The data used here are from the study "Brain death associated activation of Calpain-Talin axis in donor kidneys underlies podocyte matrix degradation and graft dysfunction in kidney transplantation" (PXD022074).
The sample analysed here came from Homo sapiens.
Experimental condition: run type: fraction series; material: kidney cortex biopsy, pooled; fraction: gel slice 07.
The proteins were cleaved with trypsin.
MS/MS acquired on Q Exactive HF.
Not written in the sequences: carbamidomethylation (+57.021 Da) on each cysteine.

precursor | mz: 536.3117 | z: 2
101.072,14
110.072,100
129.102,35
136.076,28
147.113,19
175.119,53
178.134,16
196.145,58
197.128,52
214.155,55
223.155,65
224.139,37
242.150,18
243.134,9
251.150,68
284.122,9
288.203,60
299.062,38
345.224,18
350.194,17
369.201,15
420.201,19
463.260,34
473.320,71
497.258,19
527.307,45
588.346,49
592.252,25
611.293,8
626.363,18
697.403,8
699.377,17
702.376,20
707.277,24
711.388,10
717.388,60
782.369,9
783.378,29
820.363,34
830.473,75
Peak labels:
101.072,a1+
129.102,y1-H2O+
147.113,y1+
214.155,a2+
224.139,b2-H2O+
242.150,b2+
350.194,y6-H2O++
463.260,b8++
473.320,y4+
527.307,parent-H2O++
588.346,y5+
699.377,y6-H2O+
717.388,y6+
830.473,y7+
Shortlist:
- QLLEDGIRK	confident, 99%
Modified residues: none | Chemical formula: C46H82N14O15 | Calculated monoisotopic mass: 1070.6084 Da | Backbone bonds with an ion: 5 of 8 | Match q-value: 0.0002 | Residues whose order the peaks leave open: Q1-L2, G6-R8